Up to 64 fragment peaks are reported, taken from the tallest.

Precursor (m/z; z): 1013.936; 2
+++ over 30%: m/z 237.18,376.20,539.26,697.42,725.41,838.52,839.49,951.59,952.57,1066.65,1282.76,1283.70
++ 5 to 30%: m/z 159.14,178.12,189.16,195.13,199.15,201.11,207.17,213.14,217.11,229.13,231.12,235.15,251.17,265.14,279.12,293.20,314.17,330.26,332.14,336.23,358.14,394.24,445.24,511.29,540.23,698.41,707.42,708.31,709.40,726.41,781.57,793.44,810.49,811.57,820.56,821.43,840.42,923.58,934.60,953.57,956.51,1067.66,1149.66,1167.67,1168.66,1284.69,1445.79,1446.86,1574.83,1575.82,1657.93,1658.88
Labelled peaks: [(838.52, "b7"), (951.59, "b8"), (725.41, "b6"), (1282.76, "b11"), (952.57, "b8 isotope"), (839.49, "b7 isotope"), (1066.65, "b9"), (1283.70, "b11 isotope"), (697.42, "a6"), (539.26, "b5"), (726.41, "b6 isotope"), (810.49, "a7"), (189.16, "y2"), (511.29, "a5"), (1067.66, "b9 isotope"), (708.31, "b6-NH3"), (1445.79, "b12"), (820.56, "b7-H2O"), (1658.88, "b14-NH3"), (540.23, "b5 isotope"), (1574.83, "b13"), (159.14, "immonium W"), (1446.86, "b12 isotope"), (707.42, "b6-H2O"), (1167.67, "b10"), (923.58, "a8"), (934.60, "b8-NH3"), (1575.82, "b13 isotope"), (1657.93, "b14-H2O"), (1149.66, "b10-H2O")]
Candidate peptides: {"GNDDHWIIDTDYETYAV": "99%"}
Explained intensity: 60%
Bonds covered: 10 of 16
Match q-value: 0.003
Measured neutral mass: 2025.857 Da
Stretches of unproven order: G1-H5, T14-Y15, A16-V17

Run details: Digestion was done with trypsin. Which fragmentation method? HCD. Fragment tolerance: 0.5 m/z.